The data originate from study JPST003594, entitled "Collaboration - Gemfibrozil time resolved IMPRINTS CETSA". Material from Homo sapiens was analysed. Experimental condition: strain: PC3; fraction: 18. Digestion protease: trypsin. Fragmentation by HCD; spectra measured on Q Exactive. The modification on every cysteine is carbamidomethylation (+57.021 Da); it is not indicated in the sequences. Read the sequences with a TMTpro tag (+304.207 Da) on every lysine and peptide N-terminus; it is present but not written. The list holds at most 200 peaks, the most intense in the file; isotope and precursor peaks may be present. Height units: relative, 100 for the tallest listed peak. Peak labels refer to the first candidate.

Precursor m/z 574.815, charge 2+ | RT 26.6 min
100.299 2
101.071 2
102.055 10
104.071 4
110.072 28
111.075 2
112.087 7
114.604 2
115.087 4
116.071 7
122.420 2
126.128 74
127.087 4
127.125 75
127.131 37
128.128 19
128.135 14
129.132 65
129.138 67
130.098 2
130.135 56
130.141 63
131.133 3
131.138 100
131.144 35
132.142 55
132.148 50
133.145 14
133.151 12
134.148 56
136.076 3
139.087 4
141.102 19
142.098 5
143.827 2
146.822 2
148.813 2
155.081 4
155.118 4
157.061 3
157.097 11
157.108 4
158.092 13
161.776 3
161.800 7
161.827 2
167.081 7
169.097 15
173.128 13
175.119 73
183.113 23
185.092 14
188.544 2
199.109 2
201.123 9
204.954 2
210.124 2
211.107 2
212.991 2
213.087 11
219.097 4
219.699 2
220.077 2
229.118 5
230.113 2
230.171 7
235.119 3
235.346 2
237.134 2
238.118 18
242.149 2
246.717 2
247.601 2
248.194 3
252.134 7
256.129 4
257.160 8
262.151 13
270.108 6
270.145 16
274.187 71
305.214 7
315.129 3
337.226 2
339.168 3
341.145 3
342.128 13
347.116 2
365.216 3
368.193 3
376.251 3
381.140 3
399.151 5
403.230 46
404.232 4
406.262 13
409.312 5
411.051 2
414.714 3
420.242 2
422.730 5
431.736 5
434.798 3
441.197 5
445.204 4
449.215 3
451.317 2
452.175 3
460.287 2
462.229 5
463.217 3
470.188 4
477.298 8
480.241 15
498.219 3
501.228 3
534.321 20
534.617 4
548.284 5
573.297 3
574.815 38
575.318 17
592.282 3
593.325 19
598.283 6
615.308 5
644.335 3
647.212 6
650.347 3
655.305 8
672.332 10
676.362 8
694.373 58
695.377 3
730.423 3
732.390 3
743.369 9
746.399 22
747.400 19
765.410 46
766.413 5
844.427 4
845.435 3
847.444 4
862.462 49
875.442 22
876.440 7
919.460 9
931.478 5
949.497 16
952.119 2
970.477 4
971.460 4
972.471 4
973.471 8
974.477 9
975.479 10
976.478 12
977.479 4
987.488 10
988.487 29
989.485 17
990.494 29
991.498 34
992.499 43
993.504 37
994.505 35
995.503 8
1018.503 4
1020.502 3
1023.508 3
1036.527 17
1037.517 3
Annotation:
175.119 y1+ +R
274.187 y2+ +V
403.230 y3+ +E
615.308 y5+ +PD
672.332 y6+ +G
743.369 y7+ +A
406.262 b1+ +T
477.298 b2+ +A
534.321 b3+ +G
746.399 b5+ +PD
875.442 b6+ +E
157.108 y1-H2O+
158.092 y1-NH3+
257.160 y2-NH3+
501.228 y4-NH3+
598.283 y5-NH3+
655.305 y6-NH3+
847.444 a6+
574.815 p++
270.108 internal GPD
341.145 internal AGPD
342.128 internal PDE
399.151 internal GPDE
441.197 internal PDEV
102.055 imm E
112.087 imm R-NH3
305.214 whole tag
126.128 reporter
127.125 reporter
127.131 reporter
128.128 reporter
128.135 reporter
129.132 reporter
129.138 reporter
130.135 reporter
130.141 reporter
131.133 reporter
131.138 reporter
131.144 reporter
132.142 reporter
132.148 reporter
133.145 reporter
133.151 reporter
134.148 reporter
404.232 y3+ isotope
575.318 p++ isotope
747.400 b5+ isotope
876.440 b6+ isotope
Proposed sequence: TAGPDEVR [98%]
Elemental formula: C42[13C]7H82N12[15N]2O17
Calculated monoisotopic mass: 1147.6158 Da
Explained intensity: 56%
Backbone bonds with an ion: 6 of 7
Protein's organism: Homo sapiens
Measured neutral mass: 1147.615 Da